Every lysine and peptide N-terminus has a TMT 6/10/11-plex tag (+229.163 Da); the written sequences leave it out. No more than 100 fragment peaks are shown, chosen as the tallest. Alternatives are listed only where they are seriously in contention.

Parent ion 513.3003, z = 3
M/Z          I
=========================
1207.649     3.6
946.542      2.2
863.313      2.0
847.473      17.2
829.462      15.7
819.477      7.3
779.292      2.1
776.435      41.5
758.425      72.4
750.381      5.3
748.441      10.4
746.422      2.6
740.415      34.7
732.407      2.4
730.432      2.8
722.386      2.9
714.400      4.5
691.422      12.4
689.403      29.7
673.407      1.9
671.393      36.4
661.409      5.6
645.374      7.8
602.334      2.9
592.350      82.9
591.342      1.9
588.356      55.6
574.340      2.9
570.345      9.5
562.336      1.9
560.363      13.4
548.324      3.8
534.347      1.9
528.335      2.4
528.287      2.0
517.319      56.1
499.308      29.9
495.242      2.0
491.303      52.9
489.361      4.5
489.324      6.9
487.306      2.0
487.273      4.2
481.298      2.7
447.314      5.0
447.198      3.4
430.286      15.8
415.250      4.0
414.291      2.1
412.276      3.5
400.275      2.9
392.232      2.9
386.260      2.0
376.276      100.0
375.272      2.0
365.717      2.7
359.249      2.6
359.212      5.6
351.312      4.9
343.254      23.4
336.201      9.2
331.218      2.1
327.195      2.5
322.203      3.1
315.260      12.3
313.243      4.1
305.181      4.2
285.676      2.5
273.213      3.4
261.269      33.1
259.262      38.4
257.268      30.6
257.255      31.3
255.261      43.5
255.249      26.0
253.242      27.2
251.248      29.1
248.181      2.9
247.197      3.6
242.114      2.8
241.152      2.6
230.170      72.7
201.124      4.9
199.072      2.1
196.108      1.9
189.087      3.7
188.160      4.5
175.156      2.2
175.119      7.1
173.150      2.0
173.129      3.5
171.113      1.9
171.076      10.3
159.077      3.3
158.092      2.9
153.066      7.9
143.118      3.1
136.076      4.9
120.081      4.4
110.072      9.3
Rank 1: ISSATSAVTDK
Conf.: high, 99%
PTMs: only the fixed ones; Formula: C60[13C]8H118N14[15N]2O23; Precursor mass error: +1.7 ppm; Intensity explained: 63%
Peaks accounted for: 143.118 (internal-AV-CO) | 159.077 (internal-SA) | 171.076 (internal-TS-H2O) | 171.113 (internal-AV) | 173.129 (internal-VT-CO) | 189.087 (internal-TS) | 201.124 (internal-VT) | 230.170 (tag ion) | 315.260 (a1+) | 343.254 (b1+) | 359.249 (y1-NH3+) | 376.276 (y1+) | 412.276 (b2-H2O+) | 430.286 (b2+) | 489.324 (a3+) | 491.303 (y2+) | 499.308 (b3-H2O+) | 517.319 (b3+) | 560.363 (a4+) | 570.345 (b4-H2O+) | 574.340 (y3-H2O+) | 588.356 (b4+) | 592.350 (y3+) | 661.409 (a5+) | 671.393 (b5-H2O+) | 673.407 (y4-H2O+) | 689.403 (b5+) | 691.422 (y4+) | 748.441 (a6+) | 758.425 (b6-H2O+) | 776.435 (b6+) | 819.477 (a7+) | 829.462 (b7-H2O+) | 847.473 (b7+) | 946.542 (b8+)

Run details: Source species: Lathyrus oleraceus subsp. oleraceus. The sample: material: seed protein isolate. Digestion: trypsin. The data come from Q Exactive.